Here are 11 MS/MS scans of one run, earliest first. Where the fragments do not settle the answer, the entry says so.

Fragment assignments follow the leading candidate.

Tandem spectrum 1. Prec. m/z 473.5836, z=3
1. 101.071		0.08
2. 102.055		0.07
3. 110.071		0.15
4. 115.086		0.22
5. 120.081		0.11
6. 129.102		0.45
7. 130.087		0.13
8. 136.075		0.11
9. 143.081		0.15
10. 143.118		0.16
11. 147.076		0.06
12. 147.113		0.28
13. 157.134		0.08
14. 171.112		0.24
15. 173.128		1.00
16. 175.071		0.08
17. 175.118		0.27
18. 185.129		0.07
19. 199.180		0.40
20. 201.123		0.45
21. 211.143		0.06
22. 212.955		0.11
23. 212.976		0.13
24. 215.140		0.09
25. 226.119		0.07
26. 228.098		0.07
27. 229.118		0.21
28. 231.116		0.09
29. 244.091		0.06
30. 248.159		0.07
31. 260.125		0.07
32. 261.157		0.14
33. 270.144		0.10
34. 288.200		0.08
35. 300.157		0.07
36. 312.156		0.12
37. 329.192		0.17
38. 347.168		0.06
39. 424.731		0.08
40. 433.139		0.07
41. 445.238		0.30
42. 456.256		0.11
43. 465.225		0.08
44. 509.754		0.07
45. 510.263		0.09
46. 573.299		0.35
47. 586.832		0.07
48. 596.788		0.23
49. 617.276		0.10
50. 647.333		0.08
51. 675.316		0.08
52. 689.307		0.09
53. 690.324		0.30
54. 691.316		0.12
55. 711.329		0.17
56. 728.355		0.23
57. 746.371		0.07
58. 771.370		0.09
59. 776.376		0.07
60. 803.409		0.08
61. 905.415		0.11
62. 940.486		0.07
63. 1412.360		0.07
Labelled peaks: 147.113 -> y1 +K | 261.157 -> y2 +N | 260.125 -> y4 2+ +EE | 647.333 -> y5 +K | 776.376 -> y6 +Q[Deamidated] | 905.415 -> y7 +E | 509.754 -> y8 2+ +I | 596.788 -> y10 2+ +SS | 129.102 -> y1-H2O | 130.087 -> y1-NH3 | 199.180 -> a2 | 102.055 -> E immonium
Possible identities:
#1 IISSIEQ[Deamidated]KEENK | 0.98
Theoretical neutral mass: 1417.7300 Da; Protein match: 14-3-3 protein epsilon (YWHAE, P62261); Residues whose order the peaks leave open: none

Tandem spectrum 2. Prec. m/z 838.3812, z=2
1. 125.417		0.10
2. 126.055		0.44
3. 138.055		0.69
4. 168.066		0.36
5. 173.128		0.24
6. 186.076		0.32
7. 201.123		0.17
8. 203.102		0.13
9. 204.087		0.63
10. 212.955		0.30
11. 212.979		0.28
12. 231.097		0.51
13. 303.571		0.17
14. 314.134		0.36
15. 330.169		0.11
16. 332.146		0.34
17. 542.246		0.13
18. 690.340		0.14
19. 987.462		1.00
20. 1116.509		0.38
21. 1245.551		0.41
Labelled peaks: 690.340 -> y6 | 987.462 -> y9 +PAE | 1116.509 -> y10 +E | 1245.551 -> y11 +E | 231.097 -> b2 +TE | 332.146 -> b3 +T | 201.123 -> y2-NH3 | 314.134 -> b3-H2O | 542.246 -> b5-H2O | 203.102 -> a2 | 330.169 -> ETV internal
Possible identities:
#1 TETVEEPAEE[Methyl]EEAAK | 0.10
#2 TETVEEPAEEE[Methyl]EAAK | 0.10
#3 TETVEEPAEEEE[Methyl]AAK | 0.10

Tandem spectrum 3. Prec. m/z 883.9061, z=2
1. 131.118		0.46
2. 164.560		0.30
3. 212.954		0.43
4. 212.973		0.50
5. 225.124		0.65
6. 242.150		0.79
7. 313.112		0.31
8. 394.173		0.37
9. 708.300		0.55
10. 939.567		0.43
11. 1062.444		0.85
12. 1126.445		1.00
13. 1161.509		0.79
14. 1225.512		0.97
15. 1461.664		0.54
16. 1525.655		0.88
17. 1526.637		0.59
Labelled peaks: 708.300 -> y6 | 1126.445 -> y9 +E[Methyl]M[Oxidation]Q | 1225.512 -> y10 +V | 1525.655 -> y14 | 242.150 -> b2 +IQ | 1062.444 -> y9-CH4SO | 1161.509 -> y10-CH4SO | 1461.664 -> y14-CH4SO | 225.124 -> b2-NH3
Possible identities:
#1 IQGGSVVE[Methyl]M[Oxidation]QGDEMTR | 0.35

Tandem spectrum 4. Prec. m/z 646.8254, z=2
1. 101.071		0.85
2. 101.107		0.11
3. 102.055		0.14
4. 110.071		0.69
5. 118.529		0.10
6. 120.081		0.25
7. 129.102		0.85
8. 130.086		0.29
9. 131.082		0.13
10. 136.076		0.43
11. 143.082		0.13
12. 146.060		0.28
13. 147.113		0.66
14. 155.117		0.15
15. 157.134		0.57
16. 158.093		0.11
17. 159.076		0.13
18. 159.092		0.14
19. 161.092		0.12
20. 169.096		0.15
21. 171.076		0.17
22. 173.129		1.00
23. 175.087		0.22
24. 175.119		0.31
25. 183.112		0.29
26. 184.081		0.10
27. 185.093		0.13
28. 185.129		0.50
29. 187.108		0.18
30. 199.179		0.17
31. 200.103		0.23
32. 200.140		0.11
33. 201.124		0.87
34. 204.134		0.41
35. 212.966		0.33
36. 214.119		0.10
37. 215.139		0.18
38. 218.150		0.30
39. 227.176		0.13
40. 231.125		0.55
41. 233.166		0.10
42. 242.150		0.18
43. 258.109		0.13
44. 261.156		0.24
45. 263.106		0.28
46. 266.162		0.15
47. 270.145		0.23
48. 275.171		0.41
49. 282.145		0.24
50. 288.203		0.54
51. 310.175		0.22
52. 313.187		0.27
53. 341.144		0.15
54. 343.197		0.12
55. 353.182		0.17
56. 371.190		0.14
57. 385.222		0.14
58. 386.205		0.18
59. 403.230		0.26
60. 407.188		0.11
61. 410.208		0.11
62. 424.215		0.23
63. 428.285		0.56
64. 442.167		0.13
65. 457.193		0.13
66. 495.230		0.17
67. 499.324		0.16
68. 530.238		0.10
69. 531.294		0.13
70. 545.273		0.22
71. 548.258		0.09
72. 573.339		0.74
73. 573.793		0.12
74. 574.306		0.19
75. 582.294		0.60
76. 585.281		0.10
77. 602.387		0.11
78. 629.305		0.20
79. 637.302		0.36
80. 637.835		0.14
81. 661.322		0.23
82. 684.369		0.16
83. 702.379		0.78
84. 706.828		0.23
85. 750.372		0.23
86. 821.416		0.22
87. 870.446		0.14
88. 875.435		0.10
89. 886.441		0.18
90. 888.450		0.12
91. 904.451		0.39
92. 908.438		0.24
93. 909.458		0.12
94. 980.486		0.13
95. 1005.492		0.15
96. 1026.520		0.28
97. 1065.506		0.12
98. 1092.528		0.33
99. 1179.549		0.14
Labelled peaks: 147.113 -> y1 +K | 204.134 -> y2 +G | 275.171 -> y3 +A | 403.230 -> y4 +Q | 573.339 -> y6 +GI | 702.379 -> y7 +E | 904.451 -> y8 +W[Oxidation] | 1005.492 -> y9 +T | 1092.528 -> y10 +S | 1179.549 -> y11 +S | 201.124 -> b2 +LS | 129.102 -> y1-H2O | 130.086 -> y1-NH3 | 187.108 -> y2-NH3 | 385.222 -> y4-H2O | 386.205 -> y4-NH3 | 684.369 -> y7-H2O | 886.441 -> y8-H2O | 183.112 -> b2-H2O | 270.145 -> b3-H2O | 371.190 -> b4-H2O | 173.129 -> a2 | 313.187 -> IQA internal | 101.071 -> Q immonium | 101.107 -> K immonium | 102.055 -> E immonium | 159.092 -> W immonium
Possible identities:
#1 LSSTW[Oxidation]EGIQAGK | 0.75

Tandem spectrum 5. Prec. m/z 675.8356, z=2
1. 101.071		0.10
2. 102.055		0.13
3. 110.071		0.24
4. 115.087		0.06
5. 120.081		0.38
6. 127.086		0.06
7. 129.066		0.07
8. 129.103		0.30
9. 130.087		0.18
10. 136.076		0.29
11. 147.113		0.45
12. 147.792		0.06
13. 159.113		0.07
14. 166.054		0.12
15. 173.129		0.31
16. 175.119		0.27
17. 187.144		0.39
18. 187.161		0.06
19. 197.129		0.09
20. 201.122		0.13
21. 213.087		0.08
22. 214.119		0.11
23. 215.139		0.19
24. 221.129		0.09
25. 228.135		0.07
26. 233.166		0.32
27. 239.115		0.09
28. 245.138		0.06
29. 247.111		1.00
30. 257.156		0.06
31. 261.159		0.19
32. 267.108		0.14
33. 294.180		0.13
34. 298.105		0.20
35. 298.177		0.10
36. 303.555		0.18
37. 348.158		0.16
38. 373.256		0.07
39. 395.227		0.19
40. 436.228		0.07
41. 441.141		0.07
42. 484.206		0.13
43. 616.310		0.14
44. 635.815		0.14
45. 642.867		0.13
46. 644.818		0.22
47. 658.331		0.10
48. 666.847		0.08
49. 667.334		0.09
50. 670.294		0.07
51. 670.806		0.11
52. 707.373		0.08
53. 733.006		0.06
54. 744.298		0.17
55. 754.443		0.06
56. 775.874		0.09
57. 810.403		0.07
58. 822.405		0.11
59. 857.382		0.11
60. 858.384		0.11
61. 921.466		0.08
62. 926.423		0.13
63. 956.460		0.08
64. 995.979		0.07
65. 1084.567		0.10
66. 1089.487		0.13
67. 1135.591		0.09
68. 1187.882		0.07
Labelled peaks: 147.113 -> y1 +K | 294.180 -> y2 +F | 395.227 -> y3 +T | 754.443 -> y6 +FLV | 1084.567 -> y9 +SDQ | 267.108 -> b2 +[Formyl]-TH | 744.298 -> b6 | 857.382 -> b7 +L | 956.460 -> b8 +V | 129.103 -> y1-H2O | 130.087 -> y1-NH3 | 102.055 -> a1 | 239.115 -> a2 | 667.334 -> parent-NH3 2+ | 101.071 -> Q immonium | 110.071 -> H immonium | 120.081 -> F immonium | 858.384 -> b7 isotope
Possible identities:
#1 [Formyl]-THSDQFLVTFK | 0.85
Theoretical neutral mass: 1349.6616 Da; Protein match: ATP synthase F(1) complex subunit gamma, mitochondrial (ATP5F1C, P05631); Residues whose order the peaks leave open: T1-H2, S3-Q5

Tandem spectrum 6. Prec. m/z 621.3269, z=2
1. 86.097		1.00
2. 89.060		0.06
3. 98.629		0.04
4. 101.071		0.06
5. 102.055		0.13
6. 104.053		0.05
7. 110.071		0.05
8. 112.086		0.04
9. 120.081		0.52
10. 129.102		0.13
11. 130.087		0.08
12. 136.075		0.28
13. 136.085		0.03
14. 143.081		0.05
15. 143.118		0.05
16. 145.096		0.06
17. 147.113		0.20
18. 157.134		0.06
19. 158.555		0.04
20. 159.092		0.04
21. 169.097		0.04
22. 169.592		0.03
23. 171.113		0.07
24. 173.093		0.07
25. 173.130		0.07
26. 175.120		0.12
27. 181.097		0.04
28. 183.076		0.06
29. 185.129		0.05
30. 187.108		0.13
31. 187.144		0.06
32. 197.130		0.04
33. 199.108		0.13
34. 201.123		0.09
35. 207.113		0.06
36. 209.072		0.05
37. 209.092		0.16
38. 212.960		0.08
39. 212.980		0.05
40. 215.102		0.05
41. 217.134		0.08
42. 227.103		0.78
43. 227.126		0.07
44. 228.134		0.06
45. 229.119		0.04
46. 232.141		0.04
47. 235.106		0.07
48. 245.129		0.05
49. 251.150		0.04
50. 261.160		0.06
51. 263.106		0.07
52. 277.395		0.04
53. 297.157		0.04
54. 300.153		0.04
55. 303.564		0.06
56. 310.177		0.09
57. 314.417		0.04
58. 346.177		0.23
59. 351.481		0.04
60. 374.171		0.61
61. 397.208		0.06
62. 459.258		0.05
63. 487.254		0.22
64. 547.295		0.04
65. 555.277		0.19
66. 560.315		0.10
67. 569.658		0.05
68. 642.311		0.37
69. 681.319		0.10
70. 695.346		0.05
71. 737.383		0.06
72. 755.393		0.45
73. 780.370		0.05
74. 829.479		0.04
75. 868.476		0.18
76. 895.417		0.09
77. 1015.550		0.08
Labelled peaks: 147.113 -> y1 +K | 310.177 -> y2 +Y | 397.208 -> y3 +S | 555.277 -> y5 +GT | 642.311 -> y6 +S | 755.393 -> y7 +L | 868.476 -> y8 +L | 1015.550 -> y9 +F | 227.103 -> b2 +[Formyl]-TP | 374.171 -> b3 +F | 487.254 -> b4 +L | 129.102 -> y1-H2O | 130.087 -> y1-NH3 | 737.383 -> y7-H2O | 209.092 -> b2-H2O | 102.055 -> a1 | 199.108 -> a2 | 346.177 -> a3 | 459.258 -> a4 | 173.130 -> LS-CO internal | 201.123 -> LS internal | 217.134 -> PF-CO internal | 245.129 -> PF internal | 261.160 -> FL internal | 86.097 -> L/I immonium | 120.081 -> F immonium | 136.075 -> Y immonium
Possible identities:
#1 [Formyl]-TPFLLSGTSYK | 0.90
Theoretical neutral mass: 1240.6340 Da; Protein match: Trifunctional enzyme subunit beta, mitochondrial (HADHB, O46629); Residues whose order the peaks leave open: T1-P2, G7-T8

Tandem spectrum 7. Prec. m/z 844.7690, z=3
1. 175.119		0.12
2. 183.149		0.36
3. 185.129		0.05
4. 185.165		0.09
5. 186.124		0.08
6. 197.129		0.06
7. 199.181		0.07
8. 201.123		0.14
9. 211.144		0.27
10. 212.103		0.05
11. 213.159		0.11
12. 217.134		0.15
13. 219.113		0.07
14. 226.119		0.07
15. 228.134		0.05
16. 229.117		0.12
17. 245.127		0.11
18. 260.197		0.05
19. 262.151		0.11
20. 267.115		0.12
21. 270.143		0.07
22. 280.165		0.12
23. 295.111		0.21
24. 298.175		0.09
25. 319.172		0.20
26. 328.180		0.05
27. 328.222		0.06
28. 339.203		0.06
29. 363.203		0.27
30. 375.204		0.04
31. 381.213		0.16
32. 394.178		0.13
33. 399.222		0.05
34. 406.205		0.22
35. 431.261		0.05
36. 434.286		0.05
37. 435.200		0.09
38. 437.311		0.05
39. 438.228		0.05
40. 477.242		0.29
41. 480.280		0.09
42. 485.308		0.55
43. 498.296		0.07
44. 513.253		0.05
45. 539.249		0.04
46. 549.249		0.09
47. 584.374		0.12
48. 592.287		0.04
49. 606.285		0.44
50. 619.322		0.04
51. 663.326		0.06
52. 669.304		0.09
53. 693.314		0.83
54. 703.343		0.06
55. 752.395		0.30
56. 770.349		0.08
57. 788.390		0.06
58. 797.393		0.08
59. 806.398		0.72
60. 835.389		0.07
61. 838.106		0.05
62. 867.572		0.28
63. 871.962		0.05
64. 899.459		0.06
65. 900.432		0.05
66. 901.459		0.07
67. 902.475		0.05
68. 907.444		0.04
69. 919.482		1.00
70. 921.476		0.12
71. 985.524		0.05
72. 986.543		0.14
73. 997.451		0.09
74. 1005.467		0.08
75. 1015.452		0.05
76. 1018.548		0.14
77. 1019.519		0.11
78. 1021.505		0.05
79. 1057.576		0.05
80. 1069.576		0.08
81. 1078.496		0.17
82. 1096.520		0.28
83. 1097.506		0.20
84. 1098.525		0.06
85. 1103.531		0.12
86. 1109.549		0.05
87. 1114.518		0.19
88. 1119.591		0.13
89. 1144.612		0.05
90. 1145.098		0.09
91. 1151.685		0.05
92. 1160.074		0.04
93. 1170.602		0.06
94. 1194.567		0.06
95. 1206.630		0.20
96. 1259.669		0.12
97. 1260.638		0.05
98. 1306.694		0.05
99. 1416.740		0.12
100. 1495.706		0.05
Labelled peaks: 175.119 -> y1 +R | 262.151 -> y2 +S | 319.172 -> y3 +G | 406.205 -> y4 +S | 477.242 -> y5 +A | 606.285 -> y6 +E | 693.314 -> y7 +S | 806.398 -> y8 +I | 919.482 -> y9 +I | 1018.548 -> y10 +V | 1119.591 -> y11 +T | 1206.630 -> y12 +S | 295.111 -> b2 +YM | 394.178 -> b3 +V | 669.304 -> b5 +FQ | 770.349 -> b6 +T | 1015.452 -> b9 +TGS | 1114.518 -> b10 +V | 788.390 -> y8-H2O | 871.962 -> y18-H2O 2+ | 997.451 -> b9-H2O | 1096.520 -> b10-H2O | 1495.706 -> b14-NH3 | 267.115 -> a2 | 183.149 -> PI-CO internal | 185.165 -> VI-CO internal | 197.129 -> VP internal | 201.123 -> IS internal | 211.144 -> PI internal | 213.159 -> VI internal | 280.165 -> PIS-H2O internal | 298.175 -> PIS internal | 375.204 -> VFQ internal | 399.222 -> PIST internal
Possible identities:
#1 YMVFQTTGSVPISTVIISEASGSR as its M+2 isotope | 0.99
Theoretical neutral mass: 2529.2785 Da; Protein match: Ketohexokinase (Fructokinase) (KHK, Q0II75); Residues whose order the peaks leave open: Y1-M2, F4-Q5, T7-S9, P11-I12

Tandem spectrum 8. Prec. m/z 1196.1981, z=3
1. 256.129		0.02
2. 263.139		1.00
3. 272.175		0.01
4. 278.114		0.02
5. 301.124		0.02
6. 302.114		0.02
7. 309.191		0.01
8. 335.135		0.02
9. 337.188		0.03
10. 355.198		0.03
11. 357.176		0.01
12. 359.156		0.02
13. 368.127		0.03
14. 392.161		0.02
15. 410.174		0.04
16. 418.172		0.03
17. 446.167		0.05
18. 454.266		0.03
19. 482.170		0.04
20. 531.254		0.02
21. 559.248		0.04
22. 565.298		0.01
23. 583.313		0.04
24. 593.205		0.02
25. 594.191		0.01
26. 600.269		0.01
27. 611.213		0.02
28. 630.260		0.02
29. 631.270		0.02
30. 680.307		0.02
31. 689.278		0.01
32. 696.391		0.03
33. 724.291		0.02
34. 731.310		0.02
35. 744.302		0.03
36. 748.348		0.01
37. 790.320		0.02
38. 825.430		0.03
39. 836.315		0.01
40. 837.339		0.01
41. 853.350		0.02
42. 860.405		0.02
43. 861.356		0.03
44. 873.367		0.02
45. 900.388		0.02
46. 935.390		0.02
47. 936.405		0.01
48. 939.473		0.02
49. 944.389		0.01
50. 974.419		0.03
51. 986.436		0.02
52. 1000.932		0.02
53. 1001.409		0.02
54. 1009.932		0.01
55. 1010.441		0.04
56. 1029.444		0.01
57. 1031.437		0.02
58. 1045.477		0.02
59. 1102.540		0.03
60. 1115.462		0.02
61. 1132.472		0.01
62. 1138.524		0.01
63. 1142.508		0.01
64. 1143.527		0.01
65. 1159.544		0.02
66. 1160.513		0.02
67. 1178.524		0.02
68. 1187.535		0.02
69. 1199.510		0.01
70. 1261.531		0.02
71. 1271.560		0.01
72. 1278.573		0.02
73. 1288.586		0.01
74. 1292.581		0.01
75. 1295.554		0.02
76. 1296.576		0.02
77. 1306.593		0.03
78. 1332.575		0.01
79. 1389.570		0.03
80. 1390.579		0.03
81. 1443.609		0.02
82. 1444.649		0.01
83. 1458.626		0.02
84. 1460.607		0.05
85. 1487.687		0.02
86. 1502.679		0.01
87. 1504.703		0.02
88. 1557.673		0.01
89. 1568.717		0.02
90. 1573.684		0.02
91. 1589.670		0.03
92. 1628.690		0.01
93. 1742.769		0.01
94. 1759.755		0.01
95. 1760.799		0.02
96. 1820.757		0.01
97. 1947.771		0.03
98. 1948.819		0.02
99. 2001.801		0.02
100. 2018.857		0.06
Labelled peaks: 263.139 -> y2 +PF | 410.174 -> y3 +M[Oxidation] | 630.260 -> y5 +YG | 744.302 -> y6 +N | 986.436 -> y8 +LE | 1115.462 -> y9 +E | 1568.717 -> y14 | 446.167 -> b4 | 559.248 -> b5 +L | 731.310 -> b7 +GD | 1295.554 -> b12 | 1458.626 -> b13 +Y | 1589.670 -> b14 +M | 974.419 -> b17 2+ +TEQ | 2018.857 -> b18 +A | 1009.932 -> b18 2+ | 392.161 -> y3-H2O | 680.307 -> y6-CH4SO | 1296.576 -> y11-NH3 | 837.339 -> b15-NH3 2+ | 2001.801 -> b18-NH3 | 1000.932 -> b18-H2O 2+ | 1001.409 -> b18-NH3 2+ | 1178.524 -> b22-NH3 2+ | 1292.581 -> b24-NH3 2+ | 418.172 -> a4 | 531.254 -> a5 | 256.129 -> PAS internal | 278.114 -> NY internal | 302.114 -> DW internal | 335.135 -> NYG internal | 355.198 -> PASV internal | 357.176 -> LEN internal | 359.156 -> TEQ internal | 368.127 -> YGM[Oxidation] internal | 454.266 -> PASVV internal | 482.170 -> NYGM[Oxidation] internal | 583.313 -> PASVVE internal
Possible identities:
#1 GSDWLGDQDAIHYMTEQAPASVVELENYGM[Oxidation]PF | 0.90
Theoretical neutral mass: 3585.5705 Da; Protein match: Succinate dehydrogenase [ubiquinone] flavoprotein subunit, mitochondrial (SDHA, P31039); Residues whose order the peaks leave open: G1-W4, G6-D7, Q8-H12, T15-Q17, P19-V23, L25-E26, Y28-G29, P31-F32

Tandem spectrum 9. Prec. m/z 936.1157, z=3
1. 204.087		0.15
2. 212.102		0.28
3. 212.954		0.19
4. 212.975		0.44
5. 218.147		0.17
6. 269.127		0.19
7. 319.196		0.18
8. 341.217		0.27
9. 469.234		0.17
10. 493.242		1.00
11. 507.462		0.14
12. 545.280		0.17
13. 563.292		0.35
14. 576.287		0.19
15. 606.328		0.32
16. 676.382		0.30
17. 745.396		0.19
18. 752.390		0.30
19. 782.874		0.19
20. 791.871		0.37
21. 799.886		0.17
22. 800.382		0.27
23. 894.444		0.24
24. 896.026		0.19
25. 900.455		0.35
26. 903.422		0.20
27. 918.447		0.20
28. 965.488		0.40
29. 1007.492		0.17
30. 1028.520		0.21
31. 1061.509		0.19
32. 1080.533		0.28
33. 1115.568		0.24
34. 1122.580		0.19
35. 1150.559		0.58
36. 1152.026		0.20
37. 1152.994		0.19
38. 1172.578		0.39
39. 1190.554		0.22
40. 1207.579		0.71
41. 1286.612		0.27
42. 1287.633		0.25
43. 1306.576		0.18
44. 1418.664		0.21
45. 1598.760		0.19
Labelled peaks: 218.147 -> y2 +AK | 319.196 -> y3 +T | 493.242 -> y4 +C[Propionamide] | 606.328 -> y5 +I | 900.455 -> y7 +FF | 1028.520 -> y8 +Q | 1115.568 -> y9 +S | 1172.578 -> y10 +G | 1286.612 -> y11 +N | 1598.760 -> y14 +PNT | 799.886 -> y14 2+ | 563.292 -> b6 | 676.382 -> b7 +L | 894.444 -> b9 +SM | 965.488 -> b10 +A | 1150.559 -> b12 +NA | 1207.579 -> b13 +G | 1418.664 -> b15 +PN | 545.280 -> b6-H2O | 745.396 -> b8-H2O | 1061.509 -> b11-H2O | 1190.554 -> b13-NH3 | 1287.633 -> b14-NH3 | 212.102 -> PN internal | 800.382 -> y14 2+ isotope
Possible identities:
#1 HTGPGILSMANAGPNTNGSQFFIC[Propionamide]TAK as its M+1 isotope | 0.75
#2 HTGPGILSMANAGPN[Deamidated]TNGSQFFIC[Propionamide]TAK | 0.05

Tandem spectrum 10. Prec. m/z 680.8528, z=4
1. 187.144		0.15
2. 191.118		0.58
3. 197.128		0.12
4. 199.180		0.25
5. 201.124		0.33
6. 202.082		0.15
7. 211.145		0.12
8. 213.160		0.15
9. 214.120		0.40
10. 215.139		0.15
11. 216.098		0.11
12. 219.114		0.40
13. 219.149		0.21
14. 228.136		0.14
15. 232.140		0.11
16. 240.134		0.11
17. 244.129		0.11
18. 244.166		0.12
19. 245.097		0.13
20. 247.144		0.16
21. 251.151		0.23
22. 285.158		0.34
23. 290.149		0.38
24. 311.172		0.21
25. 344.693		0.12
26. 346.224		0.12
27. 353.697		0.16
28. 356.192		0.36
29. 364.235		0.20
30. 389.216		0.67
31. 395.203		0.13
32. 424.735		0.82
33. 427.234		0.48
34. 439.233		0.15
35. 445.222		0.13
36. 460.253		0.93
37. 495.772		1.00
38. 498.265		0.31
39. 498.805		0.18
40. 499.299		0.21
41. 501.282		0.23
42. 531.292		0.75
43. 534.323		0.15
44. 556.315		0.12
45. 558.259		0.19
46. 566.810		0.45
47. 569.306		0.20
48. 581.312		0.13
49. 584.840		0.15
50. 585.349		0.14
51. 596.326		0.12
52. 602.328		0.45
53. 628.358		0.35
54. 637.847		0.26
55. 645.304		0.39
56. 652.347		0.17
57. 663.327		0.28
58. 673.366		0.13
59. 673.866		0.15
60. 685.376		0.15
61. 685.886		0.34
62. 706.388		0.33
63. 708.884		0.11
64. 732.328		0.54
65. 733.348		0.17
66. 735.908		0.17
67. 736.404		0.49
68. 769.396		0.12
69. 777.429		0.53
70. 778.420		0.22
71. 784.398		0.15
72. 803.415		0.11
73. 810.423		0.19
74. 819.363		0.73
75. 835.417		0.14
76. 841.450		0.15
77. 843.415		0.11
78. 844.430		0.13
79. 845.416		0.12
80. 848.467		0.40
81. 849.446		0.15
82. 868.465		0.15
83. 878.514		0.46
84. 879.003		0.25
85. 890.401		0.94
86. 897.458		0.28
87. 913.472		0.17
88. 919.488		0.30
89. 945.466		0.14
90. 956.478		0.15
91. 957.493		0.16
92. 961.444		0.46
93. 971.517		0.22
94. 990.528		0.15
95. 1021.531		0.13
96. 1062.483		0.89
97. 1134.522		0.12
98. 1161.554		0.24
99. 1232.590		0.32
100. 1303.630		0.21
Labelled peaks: 232.140 -> y2 +GR | 395.203 -> y3 +Y | 558.259 -> y4 +Y | 645.304 -> y5 +S | 732.328 -> y6 +S | 819.363 -> y7 +S | 890.401 -> y8 +A | 961.444 -> y9 +A | 1062.483 -> y10 +T | 1161.554 -> y11 +V | 1232.590 -> y12 +A | 1303.630 -> y13 +A | 251.151 -> b2 +HL | 364.235 -> b3 +L | 706.388 -> b7 | 353.697 -> b7 2+ | 777.429 -> b8 +A | 389.216 -> b8 2+ | 848.467 -> b9 +A | 424.735 -> b9 2+ | 919.488 -> b10 +A | 460.253 -> b10 2+ | 990.528 -> b11 +A | 495.772 -> b11 2+ | 531.292 -> b12 2+ +A | 566.810 -> b13 2+ +A | 602.328 -> b14 2+ +A | 637.847 -> b15 2+ +A | 673.366 -> b16 2+ +A | 708.884 -> b17 2+ +A | 346.224 -> b3-H2O | 344.693 -> b7-H2O 2+ | 201.124 -> VT internal | 211.145 -> LP internal | 214.120 -> AAA internal | 216.098 -> SGA internal | 244.129 -> TAA internal | 285.158 -> AAAA internal | 673.866 -> b16 2+ isotope
Possible identities:
#1 HLLPTSGAAAAAAAAAAAAVTAASSSYYGR as its M+1 isotope | 0.99
Theoretical neutral mass: 2718.3725 Da; Protein match: RNA-binding protein 4 (RBM4, Q3MHX3); Residues whose order the peaks leave open: H1-L2, P4-G7, G29-R30

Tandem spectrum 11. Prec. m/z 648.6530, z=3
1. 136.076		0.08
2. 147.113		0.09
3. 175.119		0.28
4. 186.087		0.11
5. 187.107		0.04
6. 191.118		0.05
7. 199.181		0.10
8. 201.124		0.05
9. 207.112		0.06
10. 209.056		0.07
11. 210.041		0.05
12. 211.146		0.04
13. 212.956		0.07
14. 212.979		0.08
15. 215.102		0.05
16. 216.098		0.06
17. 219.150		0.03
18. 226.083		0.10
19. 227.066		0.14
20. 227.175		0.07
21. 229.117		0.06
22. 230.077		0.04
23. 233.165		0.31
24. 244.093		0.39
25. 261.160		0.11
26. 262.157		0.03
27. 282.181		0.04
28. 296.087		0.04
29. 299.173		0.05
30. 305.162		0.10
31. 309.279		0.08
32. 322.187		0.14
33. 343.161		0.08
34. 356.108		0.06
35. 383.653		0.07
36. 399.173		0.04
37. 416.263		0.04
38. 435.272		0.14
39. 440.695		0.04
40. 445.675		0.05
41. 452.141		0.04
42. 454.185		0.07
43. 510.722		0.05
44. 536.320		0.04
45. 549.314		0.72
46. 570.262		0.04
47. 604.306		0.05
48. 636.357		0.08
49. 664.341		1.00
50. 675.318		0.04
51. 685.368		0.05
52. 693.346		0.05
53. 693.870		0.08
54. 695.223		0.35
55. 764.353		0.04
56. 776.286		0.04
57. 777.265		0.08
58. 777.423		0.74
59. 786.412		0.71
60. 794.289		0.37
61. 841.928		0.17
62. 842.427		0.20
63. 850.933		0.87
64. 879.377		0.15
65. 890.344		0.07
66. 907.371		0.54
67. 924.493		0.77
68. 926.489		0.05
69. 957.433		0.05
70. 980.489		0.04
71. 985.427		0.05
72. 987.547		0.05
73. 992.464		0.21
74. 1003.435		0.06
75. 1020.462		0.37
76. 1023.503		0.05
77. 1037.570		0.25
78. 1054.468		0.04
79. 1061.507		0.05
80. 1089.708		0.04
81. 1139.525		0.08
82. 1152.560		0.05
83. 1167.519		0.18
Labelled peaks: 175.119 -> y1 +R | 322.187 -> y2 +F | 435.272 -> y3 +I | 549.314 -> y4 +N | 664.341 -> y5 +D | 777.423 -> y6 +I | 924.493 -> y7 +F | 1037.570 -> y8 +L | 693.870 -> y11 2+ +D[Cation:Na]VL | 786.412 -> y13 2+ +GQ | 850.933 -> y14 2+ +E | 244.093 -> b2 +DQ | 695.223 -> b6 | 794.289 -> b7 +V | 907.371 -> b8 +L | 1020.462 -> b9 +L | 1167.519 -> b10 +F | 305.162 -> y2-NH3 | 685.368 -> y11-NH3 2+ | 841.928 -> y14-H2O 2+ | 842.427 -> y14-NH3 2+ | 226.083 -> b2-H2O | 227.066 -> b2-NH3 | 356.108 -> b3-NH3 | 776.286 -> b7-H2O | 777.265 -> b7-NH3 | 890.344 -> b8-NH3 | 1003.435 -> b9-NH3 | 216.098 -> a2 | 879.377 -> a8 | 992.464 -> a9 | 1139.525 -> a10 | 186.087 -> GQ internal | 199.181 -> LL-CO internal | 201.124 -> ID-CO internal | 227.175 -> LL internal | 229.117 -> ID internal | 230.077 -> DN internal | 233.165 -> LF-CO internal | 261.160 -> LF internal | 343.161 -> IDN internal | 452.141 -> EGQD[Cation:Na] internal
Possible identities:
#1 DQEGQDVLLFIDNIFR and a sodium ion in place of a proton (+21.982 Da), position not fixed by the fragments | 0.90

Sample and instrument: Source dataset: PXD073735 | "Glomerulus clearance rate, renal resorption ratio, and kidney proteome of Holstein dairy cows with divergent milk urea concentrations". This sample is of Bos taurus origin. Recorded for this sample: strain: German Holstein; material: kidney cortex and medulla; medium: total mixed ration, 15% crude protein. The proteins were cleaved with trypsin. The mass spectrometer used for acquisition was Q Exactive HF.